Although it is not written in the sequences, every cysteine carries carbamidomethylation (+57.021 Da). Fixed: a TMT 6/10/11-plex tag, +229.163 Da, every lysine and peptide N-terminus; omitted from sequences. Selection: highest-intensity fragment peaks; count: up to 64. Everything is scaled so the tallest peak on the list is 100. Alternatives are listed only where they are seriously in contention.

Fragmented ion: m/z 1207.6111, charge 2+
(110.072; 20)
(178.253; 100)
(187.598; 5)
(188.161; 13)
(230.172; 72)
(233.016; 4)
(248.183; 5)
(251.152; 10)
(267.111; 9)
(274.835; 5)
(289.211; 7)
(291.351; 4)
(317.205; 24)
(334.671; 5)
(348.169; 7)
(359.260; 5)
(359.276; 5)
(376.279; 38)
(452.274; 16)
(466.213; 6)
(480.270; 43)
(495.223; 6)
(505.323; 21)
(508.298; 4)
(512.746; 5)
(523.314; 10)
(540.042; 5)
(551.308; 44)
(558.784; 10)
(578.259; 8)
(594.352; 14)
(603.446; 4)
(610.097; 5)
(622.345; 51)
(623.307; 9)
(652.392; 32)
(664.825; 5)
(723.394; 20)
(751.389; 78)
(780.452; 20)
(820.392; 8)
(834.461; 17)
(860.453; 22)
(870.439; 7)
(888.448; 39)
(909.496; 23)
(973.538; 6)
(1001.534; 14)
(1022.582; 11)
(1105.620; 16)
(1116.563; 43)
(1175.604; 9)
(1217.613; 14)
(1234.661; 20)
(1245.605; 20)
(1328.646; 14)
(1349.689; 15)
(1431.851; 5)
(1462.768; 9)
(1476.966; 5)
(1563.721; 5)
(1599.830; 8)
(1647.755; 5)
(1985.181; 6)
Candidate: SYAAEHLDEM(ox)IEQFEK, very high, 99%
Formula: C101[13C]8H166N22[15N]2O35S | Precursor error: +8.2 ppm | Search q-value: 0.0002 | Species: Desulfitobacterium hafniense | Measured neutral mass: 2413.208 Da
Labelled peaks: y1 376.28 | y2 505.32 | y3 652.39 | y4 780.45 | y5 909.50 | y6 1022.58 | b1 317.21 | b2 480.27 | b3 551.31 | b4 622.35 | b5 751.39 | b6 888.45 | b7 1001.53 | b8 1116.56 | b8^2 558.78 | b9 1245.61 | b9^2 623.31 | y7-CH4SO 1105.62 | y8-CH4SO 1234.66 | y9-CH4SO 1349.69 | y10-CH4SO 1462.77 | y11-CH4SO 1599.83 | b6-H2O 870.44 | b10-CH4SO 1328.65 | a1 289.21 | a2 452.27 | a3 523.31 | a4 594.35 | a5 723.39 | a6 860.45 | a7 973.54 | a9 1217.61 | internal HL 251.15 | internal EH 267.11 | internal EHLD 495.22 | Imm-H 110.07 | cleaved tag 230.17

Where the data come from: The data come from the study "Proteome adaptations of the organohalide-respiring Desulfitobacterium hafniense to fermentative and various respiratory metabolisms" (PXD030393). The sample comes from Desulfitobacterium hafniense DCB-2. Recorded for this sample: strain: DCB-2; material: cells; extract: OFF-Gel peptide fraction; fraction: 01. The proteins underwent trypsin digestion. Recorded with HCD fragmentation (instrument: Orbitrap Fusion Lumos).